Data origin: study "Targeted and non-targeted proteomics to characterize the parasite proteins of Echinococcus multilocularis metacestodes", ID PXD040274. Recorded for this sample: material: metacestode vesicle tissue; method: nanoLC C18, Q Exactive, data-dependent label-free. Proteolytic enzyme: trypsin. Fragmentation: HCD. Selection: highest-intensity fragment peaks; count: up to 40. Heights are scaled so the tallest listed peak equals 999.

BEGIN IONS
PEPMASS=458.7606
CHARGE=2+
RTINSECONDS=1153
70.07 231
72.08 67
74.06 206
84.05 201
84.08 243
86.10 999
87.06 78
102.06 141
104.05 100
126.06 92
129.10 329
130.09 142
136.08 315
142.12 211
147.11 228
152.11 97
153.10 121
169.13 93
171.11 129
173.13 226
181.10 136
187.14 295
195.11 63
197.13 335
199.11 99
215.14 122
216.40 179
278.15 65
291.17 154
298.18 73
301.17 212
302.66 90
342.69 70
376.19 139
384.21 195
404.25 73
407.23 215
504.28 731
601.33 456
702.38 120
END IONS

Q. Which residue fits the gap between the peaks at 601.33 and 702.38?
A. That is a gap of 101.05, so it matches threonine (T) (residue mass 101.05).

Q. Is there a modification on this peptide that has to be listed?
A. Negative.

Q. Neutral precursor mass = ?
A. Taking the proton mass 1.00728 off the m/z and then multiplying by 2 gives 915.507 Da.

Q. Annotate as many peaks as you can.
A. 147.11 = y1 +K, 407.23 = y3 +PY, 504.28 = y4 +P, 601.33 = y5 +P, 301.17 = y5^2, 702.38 = y6 +T, 215.14 = b2 +LT, 129.10 = y1-H2O, 130.09 = y1-NH3, 342.69 = y6-H2O^2, 197.13 = b2-H2O, 298.18 = b3-H2O, 187.14 = a2, 171.11 = internal TP-CO, 181.10 = internal TP-H2O, 195.11 = internal PP, 199.11 = internal TP, 70.07 = Imm-P, 74.06 = Imm-T, 84.08 = Imm-K-NH3, 86.10 = Imm-L/I, 136.08 = Imm-Y

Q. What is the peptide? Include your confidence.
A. LTTPPPYK (high)

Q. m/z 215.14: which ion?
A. m/z: 215.14 | Ion: b2 | Description: the first 2 residues (LT), charge 1+

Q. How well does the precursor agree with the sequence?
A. Calculated m/z: 458.7606; error: +0.1 ppm.